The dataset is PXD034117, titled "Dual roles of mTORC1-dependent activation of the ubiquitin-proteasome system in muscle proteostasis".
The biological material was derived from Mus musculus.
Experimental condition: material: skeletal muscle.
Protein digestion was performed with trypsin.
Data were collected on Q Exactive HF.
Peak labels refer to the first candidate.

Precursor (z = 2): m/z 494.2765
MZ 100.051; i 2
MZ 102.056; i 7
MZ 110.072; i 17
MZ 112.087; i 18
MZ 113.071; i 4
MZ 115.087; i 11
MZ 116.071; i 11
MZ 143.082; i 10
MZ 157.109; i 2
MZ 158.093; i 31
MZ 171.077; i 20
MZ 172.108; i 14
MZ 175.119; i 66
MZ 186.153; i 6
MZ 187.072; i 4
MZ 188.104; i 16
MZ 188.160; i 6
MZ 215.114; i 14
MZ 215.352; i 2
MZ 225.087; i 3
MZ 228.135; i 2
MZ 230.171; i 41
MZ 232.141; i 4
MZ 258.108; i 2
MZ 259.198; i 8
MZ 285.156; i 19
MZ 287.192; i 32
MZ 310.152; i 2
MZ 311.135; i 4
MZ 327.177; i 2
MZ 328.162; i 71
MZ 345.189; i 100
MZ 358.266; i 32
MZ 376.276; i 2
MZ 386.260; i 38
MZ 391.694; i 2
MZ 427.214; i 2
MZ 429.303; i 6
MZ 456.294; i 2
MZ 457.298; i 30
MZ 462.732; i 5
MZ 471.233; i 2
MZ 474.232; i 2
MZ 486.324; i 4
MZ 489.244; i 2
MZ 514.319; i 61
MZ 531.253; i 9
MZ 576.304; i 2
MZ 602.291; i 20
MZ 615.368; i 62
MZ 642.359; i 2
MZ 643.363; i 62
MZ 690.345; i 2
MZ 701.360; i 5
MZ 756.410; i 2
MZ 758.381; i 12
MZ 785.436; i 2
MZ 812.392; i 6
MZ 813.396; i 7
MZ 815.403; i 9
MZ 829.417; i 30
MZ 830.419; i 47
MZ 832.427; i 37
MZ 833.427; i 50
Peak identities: 175.12 y1 +R; 232.14 y2 +G; 345.19 y3 +P[Oxidation]; 474.23 y4 +E; 531.25 y5 +G; 602.29 y6 +A; 701.36 y7 +V; 287.19 b1 +[TMT6plex]-G; 386.26 b2 +V; 457.30 b3 +A; 514.32 b4 +G; 643.36 b5 +E; 756.41 b6 +P[Oxidation]; 157.11 y1-18; 158.09 y1-17; 215.11 y2-17; 327.18 y3-18; 328.16 y3-17; 259.20 a1; 358.27 a2; 429.30 a3; 486.32 a4; 615.37 a5; 143.08 int(P[Oxidation]G-28); 171.08 int(P[Oxidation]G); 187.07 int(GE); 228.14 int(VAG); 258.11 int(AGE); 102.06 imm E; 112.09 imm R-17; 230.17 intact tag
Best candidate: [TMT6plex]-GVAGEP[Oxidation]GR
Estimated probability: 90%
Mods: a TMT 6/10/11-plex tag on the N-terminus and oxidation on P6
Mass error: +3.7 ppm
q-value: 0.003
Organism: Mus musculus
Observed mass: 986.538 Da